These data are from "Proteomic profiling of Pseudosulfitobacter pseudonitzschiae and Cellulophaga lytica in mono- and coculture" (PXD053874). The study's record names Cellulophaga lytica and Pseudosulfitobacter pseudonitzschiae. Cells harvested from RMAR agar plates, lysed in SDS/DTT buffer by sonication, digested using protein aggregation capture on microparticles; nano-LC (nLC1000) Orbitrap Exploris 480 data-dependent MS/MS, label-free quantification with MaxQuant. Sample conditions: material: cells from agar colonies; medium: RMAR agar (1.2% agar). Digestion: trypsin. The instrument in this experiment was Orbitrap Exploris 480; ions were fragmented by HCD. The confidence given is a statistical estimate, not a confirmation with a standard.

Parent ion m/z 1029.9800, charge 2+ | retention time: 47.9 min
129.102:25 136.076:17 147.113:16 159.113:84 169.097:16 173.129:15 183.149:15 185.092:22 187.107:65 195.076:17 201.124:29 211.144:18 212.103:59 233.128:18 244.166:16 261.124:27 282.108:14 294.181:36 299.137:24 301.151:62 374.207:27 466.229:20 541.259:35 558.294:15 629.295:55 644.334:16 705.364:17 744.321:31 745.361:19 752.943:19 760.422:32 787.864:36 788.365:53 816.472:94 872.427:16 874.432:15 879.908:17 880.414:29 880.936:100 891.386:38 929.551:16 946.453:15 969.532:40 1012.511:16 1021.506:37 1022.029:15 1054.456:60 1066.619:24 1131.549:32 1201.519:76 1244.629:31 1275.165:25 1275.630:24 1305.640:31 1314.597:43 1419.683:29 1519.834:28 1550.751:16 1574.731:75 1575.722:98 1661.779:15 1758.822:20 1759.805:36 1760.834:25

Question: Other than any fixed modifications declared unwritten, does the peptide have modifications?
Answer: No modification to report.

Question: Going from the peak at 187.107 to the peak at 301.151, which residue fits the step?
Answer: The gap is 114.044, which matches asparagine (N), residue mass 114.043.

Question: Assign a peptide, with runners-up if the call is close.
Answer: SVNPSPYLFYFDYGDFK, probability 99%

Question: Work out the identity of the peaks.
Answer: 1575.722 = b13-18, 159.113 = a2, 1201.519 = y9, 1574.731 = y12, 187.107 = b2, 301.151 = b3, 1054.456 = y8, 212.103 = internal NP, 629.295 = y5, 788.365 = y12(2+) isotope, 1314.597 = y10, 891.386 = y7, 787.864 = y12(2+), 294.181 = y2, 744.321 = y6, 880.414 = y14(2+) isotope, 261.124 = internal PY, 374.207 = internal PYL, 129.102 = y1-18, 299.137 = internal NPS, 185.092 = internal PS, 1758.822 = y14, 466.229 = y4, 745.361 = b7, 233.128 = internal PY-28, 879.908 = y14(2+), 705.364 = internal PSPYLF, 136.076 = imm(Y), 169.097 = b2-18, 147.113 = y1, 558.294 = internal PSPYL, 1661.779 = y13